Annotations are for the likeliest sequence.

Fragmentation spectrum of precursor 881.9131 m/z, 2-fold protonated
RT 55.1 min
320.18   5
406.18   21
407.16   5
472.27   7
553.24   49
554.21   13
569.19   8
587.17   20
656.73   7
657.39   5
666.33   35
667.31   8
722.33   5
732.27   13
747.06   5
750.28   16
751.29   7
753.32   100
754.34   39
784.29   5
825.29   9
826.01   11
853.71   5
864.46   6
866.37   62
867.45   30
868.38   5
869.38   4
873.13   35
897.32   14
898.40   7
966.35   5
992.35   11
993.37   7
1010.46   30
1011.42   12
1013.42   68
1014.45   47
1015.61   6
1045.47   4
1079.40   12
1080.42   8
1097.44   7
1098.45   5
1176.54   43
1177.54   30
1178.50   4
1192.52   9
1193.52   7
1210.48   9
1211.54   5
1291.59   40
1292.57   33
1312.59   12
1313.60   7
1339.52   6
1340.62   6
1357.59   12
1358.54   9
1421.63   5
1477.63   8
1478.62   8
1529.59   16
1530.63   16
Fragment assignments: 406.18 y4, 553.24 y5 +F, 666.33 y6 +L, 753.32 y7 +S, 866.37 y8 +L, 1013.42 y9 +F, 1176.54 y10 +Y, 1291.59 y11 +D, 1477.63 y13 +GE, 825.29 y15^2+ +GD, 472.27 b5, 587.17 b6 +D, 750.28 b7 +Y, 897.32 b8 +F, 1010.46 b9 +L, 1097.44 b10 +S, 1210.48 b11 +L, 1357.59 b12 +F, 1529.59 b14 +GD, 569.19 b6-H2O, 732.27 b7-H2O, 992.35 b9-H2O, 1079.40 b10-H2O, 1192.52 b11-H2O, 1339.52 b12-H2O, 722.33 a7, 873.13 precursor-H2O^2+, 407.16 y4 M+1, 554.21 y5 M+1, 667.31 y6 M+1, 751.29 b7 M+1, 754.34 y7 M+1, 867.45 y8 M+1, 898.40 b8 M+1, 993.37 b9-H2O M+1, 1011.42 b9 M+1, 1014.45 y9 M+1, 1098.45 b10 M+1, 1177.54 y10 M+1, 1211.54 b11 M+1, 1292.57 y11 M+1, 1358.54 b12 M+1, 1478.62 y13 M+1, 1530.63 b14 M+1
Top candidate: IGDGEDYFLSLFGDSK (confidence 99%)
PTMs: none | Molecular formula: C80H115N17O28 | Calculated monoisotopic mass: 1761.8097 Da | Intensity explained: 89% | Cleavages seen: 11 of 15 | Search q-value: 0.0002 | Measured neutral mass: 1761.812 Da | Order taken from the database: G2-D3, G4-E5, G13-D14, S15-K16

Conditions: The sample: run type: standard; material: synthetic tryptic peptide pool. Spectra were recorded on Orbitrap Fusion ETD using CID fragmentation. Expect fragment mass errors of up to 0.5 m/z. Material: synthetic peptides.